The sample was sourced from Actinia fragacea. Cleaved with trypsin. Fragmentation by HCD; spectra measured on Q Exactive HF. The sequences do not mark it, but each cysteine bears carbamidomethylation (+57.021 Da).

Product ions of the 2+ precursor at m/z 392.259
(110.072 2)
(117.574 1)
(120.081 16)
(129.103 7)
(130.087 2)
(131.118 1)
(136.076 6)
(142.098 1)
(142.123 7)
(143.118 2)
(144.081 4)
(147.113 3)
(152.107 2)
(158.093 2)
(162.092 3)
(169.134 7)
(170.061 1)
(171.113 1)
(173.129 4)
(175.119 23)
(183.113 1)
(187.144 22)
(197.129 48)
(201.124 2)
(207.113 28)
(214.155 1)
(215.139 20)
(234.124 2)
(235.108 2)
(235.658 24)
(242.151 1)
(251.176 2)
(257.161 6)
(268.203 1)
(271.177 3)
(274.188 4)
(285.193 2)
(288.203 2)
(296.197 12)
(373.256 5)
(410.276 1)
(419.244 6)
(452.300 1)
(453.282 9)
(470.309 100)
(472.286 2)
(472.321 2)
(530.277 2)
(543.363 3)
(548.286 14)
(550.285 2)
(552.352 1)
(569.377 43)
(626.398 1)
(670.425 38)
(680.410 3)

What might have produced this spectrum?
ITVPVVR (prob. 99%)

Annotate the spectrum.
470.309 y(4), 197.129 b(2)-H2O, 569.377 y(5), 670.425 y(6), 235.658 y(4)²⁺, 175.119 y(1), 187.144 a(2), 215.139 b(2), 296.197 b(3)-H2O, 453.282 y(4)-NH3, 257.161 y(2)-NH3, 373.256 y(3), 173.129 int(TV-CO), 274.188 y(2), 158.093 y(1)-NH3, 201.124 int(TV), 285.193 y(5)²⁺, 552.352 y(5)-NH3, 452.300 y(4)-H2O, 183.113 int(TV-H2O)

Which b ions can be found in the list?
b2.

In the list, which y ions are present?
y1, y2, y3, y4, y5 and y6.

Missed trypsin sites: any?
There are none.

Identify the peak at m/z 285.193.
The peak at m/z 285.193 is y(5)²⁺: the last 5 residues (VPVVR), charge 2+.